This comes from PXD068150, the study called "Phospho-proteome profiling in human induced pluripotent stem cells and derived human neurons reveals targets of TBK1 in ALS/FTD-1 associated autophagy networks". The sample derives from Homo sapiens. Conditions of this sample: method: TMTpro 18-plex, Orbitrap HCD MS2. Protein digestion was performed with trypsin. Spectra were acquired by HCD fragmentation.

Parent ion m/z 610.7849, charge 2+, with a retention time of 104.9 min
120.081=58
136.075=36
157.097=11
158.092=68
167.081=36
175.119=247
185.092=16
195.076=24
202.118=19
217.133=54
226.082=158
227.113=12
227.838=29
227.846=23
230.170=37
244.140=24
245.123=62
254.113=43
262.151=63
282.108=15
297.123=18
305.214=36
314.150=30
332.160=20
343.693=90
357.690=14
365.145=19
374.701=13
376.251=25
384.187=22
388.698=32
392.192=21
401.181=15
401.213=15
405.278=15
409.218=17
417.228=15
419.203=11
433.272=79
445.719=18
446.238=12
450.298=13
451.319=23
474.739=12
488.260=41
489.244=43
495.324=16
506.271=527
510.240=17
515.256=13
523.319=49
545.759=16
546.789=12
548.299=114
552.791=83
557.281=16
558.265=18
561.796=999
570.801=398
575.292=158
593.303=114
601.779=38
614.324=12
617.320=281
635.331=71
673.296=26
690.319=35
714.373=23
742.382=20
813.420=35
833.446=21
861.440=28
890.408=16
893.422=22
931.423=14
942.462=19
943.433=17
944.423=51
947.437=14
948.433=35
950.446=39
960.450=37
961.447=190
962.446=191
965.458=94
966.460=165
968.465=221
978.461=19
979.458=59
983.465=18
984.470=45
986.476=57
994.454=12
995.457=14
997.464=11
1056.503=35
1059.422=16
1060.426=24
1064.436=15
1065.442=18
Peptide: [TMTpro]-QDS[Phospho]PFSR (confident, 99%)
Precursor mass error: -0.5 ppm | Explained intensity: 48% | Bond coverage: 6 of 6 | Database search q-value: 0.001 | From protein: A-kinase anchor protein 1, mitochondrial (AKAP1, Q92667) | Location: 167-173 | Order not shown by the fragments: none
Peaks accounted for: Imm-F (120.081), y1-NH3 (158.092), y1 (175.119), y2-H2O (244.140), y2-NH3 (245.123), y2 (262.151), intact tag (305.214), internal-PFS-H2O (314.150), internal-PFS (332.160), y3-NH3 (392.192), a1 (405.278), y3 (409.218), b1 (433.272), y4-H2O (488.260), y4-NH3 (489.244), y4 (506.271), b2 (548.299), prec-H3PO4²⁺ (561.796), y5-H3PO4 (575.292), prec-H2O²⁺ (601.779), b3-H3PO4 (617.320), y6-H3PO4 (690.319), b4-H3PO4 (714.373), b5-H3PO4 (861.440)